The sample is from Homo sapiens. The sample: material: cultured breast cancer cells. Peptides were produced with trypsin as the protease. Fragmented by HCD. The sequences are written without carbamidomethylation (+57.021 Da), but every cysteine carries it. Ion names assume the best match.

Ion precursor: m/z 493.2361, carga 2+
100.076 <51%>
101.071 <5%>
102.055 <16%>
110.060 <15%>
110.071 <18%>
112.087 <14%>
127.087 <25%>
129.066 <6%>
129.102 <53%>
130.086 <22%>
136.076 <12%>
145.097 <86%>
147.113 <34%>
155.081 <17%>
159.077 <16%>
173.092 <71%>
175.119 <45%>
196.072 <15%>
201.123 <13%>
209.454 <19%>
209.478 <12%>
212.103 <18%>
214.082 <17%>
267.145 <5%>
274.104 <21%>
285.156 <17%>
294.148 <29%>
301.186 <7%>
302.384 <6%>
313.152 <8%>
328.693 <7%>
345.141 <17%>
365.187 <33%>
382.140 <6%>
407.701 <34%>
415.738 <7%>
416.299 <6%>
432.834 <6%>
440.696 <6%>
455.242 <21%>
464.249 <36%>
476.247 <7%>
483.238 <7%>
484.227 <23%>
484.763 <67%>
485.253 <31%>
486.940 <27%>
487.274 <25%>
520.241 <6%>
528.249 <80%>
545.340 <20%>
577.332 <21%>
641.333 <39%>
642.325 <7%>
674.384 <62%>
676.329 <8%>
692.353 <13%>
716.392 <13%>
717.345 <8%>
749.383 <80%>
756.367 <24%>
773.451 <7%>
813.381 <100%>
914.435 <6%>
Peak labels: y7 = 813.381, a2 = 145.097, y7-CH4SO = 749.383, y4 = 528.249, b2 = 173.092, y1-H2O = 129.102, y5 = 641.333, y4-CH4SO = 464.249, y1 = 147.113, y3 = 365.187, y2 = 294.148, y6 = 756.367, p-H2O^2 = 484.227, y1-NH3 = 130.086, internal TGD = 274.104, y5-CH4SO = 577.332, b3-H2O = 212.103, b2-H2O = 155.081, b4 = 345.141, Imm-Y = 136.076, y3-CH4SO = 301.186, y8 = 914.435, internal YAM[+15.9949] = 382.140
Putative peptide: ATGDIYAM[+15.9949]K (high)
Molecular formula: C42H68N10O15S; Monoisotopic mass: 984.4586 Da; Precursor mass error: -1.0 ppm; Intensity explained: 54%; Backbone bonds with an ion: 8 of 8; Organism: Homo sapiens; Precursor neutral mass: 984.458 Da